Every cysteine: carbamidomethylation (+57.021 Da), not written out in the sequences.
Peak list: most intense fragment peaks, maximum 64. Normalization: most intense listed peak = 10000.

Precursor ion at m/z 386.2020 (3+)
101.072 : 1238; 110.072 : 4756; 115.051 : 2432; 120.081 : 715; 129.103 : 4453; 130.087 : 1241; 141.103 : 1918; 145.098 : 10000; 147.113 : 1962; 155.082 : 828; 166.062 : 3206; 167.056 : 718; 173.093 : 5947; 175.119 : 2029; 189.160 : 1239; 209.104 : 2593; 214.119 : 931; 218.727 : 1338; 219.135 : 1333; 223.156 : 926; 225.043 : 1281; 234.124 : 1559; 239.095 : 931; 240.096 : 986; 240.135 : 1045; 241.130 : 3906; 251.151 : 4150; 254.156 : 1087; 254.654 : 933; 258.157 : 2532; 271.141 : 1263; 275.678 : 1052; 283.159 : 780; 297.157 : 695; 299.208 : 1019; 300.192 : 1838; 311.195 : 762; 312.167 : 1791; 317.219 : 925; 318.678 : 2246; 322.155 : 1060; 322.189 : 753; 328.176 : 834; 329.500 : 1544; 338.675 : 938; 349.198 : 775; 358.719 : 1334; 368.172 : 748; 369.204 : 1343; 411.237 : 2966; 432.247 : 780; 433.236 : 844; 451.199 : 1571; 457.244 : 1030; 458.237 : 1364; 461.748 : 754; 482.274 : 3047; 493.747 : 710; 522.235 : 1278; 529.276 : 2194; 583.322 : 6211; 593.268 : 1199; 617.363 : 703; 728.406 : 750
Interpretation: IHAK[+114.0429]AAEM[+15.9949]R
Estimated probability: 99%
Mods: a diglycine remnant of ubiquitin on K4 and oxidation on M8 | Precursor error: +2.0 ppm | Explained intensity: 21% | From protein: Biogenesis of lysosome-related organelles complex 1 subunit 4 (BLOC1S4, Q9NUP1) | Neutral mass: 1155.584 Da | Order taken from the database: I1-H2
Matched peaks:
101.072 : 1238 (?); 110.072 : 4756 (immonium H); 115.051 : 2432 (?); 120.081 : 715 (?); 129.103 : 4453 (?); 130.087 : 1241 (?); 141.103 : 1918 (?); 145.098 : 10000 (?); 147.113 : 1962 (?); 155.082 : 828 (?); 166.062 : 3206 (?); 167.056 : 718 (?); 173.093 : 5947 (?); 175.119 : 2029 (y1); 189.160 : 1239 (?); 209.104 : 2593 (?); 214.119 : 931 (?); 218.727 : 1338 (?); 219.135 : 1333 (?); 223.156 : 926 (a2); 225.043 : 1281 (?); 234.124 : 1559 (?); 239.095 : 931 (?); 240.096 : 986 (?); 240.135 : 1045 (?); 241.130 : 3906 (?); 251.151 : 4150 (b2); 254.156 : 1087 (?); 254.654 : 933 (?); 258.157 : 2532 (y2-64); 271.141 : 1263 (?); 275.678 : 1052 (?); 283.159 : 780 (?); 297.157 : 695 (?); 299.208 : 1019 (?); 300.192 : 1838 (?); 311.195 : 762 (?); 312.167 : 1791 (?); 317.219 : 925 (?); 318.678 : 2246 (?); 322.155 : 1060 (y2); 322.189 : 753 (b3); 328.176 : 834 (?); 329.500 : 1544 (?); 338.675 : 938 (?); 349.198 : 775 (?); 358.719 : 1334 (?); 368.172 : 748 (?); 369.204 : 1343 (?); 411.237 : 2966 (?); 432.247 : 780 (?); 433.236 : 844 (?); 451.199 : 1571 (y3); 457.244 : 1030 (?); 458.237 : 1364 (y4-64); 461.748 : 754 (?); 482.274 : 3047 (?); 493.747 : 710 (?); 522.235 : 1278 (y4); 529.276 : 2194 (y5-64); 583.322 : 6211 (?); 593.268 : 1199 (y5); 617.363 : 703 (?); 728.406 : 750 (?)

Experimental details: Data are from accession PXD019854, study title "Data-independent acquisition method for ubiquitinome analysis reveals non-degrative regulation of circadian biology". The sample originates from Homo sapiens. The sample: strain: U2OS; material: cells; treatment: MG132 (proteasome inhibitor); dose: 10 µM; time: 4 h; medium: DMEM with 10% fetal bovine serum; extract: diGly (K-ε-GG) antibody enrichment; fraction: pool P1. The sample was digested using trypsin. Fragmentation was carried out by HCD, with Q Exactive as the instrument.